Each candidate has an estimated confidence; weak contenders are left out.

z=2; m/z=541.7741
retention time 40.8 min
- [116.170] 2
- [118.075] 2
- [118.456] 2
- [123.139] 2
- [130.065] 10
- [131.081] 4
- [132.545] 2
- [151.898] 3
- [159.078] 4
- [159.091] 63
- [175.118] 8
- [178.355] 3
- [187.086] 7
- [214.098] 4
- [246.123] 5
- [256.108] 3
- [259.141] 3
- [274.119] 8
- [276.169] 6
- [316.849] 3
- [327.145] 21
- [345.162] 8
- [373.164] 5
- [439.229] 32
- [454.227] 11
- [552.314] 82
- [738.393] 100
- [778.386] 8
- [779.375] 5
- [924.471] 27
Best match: ASWWLYTR [0.99]
PTMs: none; Chemical formula: C53H71N13O12; Monoisotopic mass: 1081.5345 Da; Error: -0.8 ppm; Intensity explained: 86%; Backbone bonds with an ion: 6 of 7; Protein: Demethylmenaquinone methyltransferase (ubiE4, A0A0D8FTQ8); Residues: 167-174; Measured neutral mass: 1081.534 Da; Stretches of unproven order: A1-S2
Ion assignments:
m/z 131.08: a2+
m/z 159.08: b2+
m/z 159.09: immonium W
m/z 175.12: y1+
m/z 246.12: internal-SW-CO
m/z 256.11: internal-SW-H2O
m/z 259.14: y2-NH3+
m/z 274.12: internal-SW
m/z 276.17: y2+
m/z 327.15: b3-H2O+
m/z 373.16: internal-WW
m/z 439.23: y3+
m/z 454.23: y6-NH3++
m/z 552.31: y4+
m/z 738.39: y5+
m/z 924.47: y6+

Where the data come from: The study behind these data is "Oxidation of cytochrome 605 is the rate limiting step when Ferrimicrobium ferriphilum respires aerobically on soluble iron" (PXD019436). Species: Ferrimicrobium acidiphilum DSM 19497. The sample: strain: DSM 19497; material: cells. Cleaved with trypsin. Fragmentation by HCD; spectra measured on Orbitrap Fusion.